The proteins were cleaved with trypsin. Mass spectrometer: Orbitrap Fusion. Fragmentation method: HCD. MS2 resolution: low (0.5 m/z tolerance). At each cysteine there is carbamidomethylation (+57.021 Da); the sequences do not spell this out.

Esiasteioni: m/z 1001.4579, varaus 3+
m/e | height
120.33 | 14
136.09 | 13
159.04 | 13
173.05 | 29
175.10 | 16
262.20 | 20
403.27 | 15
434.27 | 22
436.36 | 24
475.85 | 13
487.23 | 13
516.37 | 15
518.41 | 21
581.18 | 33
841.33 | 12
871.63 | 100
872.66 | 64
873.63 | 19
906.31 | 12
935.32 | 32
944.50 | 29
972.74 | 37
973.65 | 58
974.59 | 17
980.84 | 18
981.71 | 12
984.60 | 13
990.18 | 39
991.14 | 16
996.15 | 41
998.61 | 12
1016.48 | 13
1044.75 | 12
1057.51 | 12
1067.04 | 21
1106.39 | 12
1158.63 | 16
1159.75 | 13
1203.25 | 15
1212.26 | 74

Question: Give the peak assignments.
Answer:
175.10  y1
403.27  y3
516.37  y4
871.63  y7
436.36  y7++
972.74  y8
1158.63  y9
173.05  b1
434.27  b3
581.18  b4
944.50  b7
1057.51  b16-H2O++
120.33  imm F
136.09  imm Y
159.04  imm W
1159.75  y9 M+1

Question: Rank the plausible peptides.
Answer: (carb)-EFNFPHEYKEYESTWTPEEIVER [strong, 90%]

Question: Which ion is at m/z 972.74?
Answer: Identity of m/z 972.74: y8 - the last 8 residues (TPEEIVER), charge 1+.

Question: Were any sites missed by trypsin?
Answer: Total missed: 1 (after K9).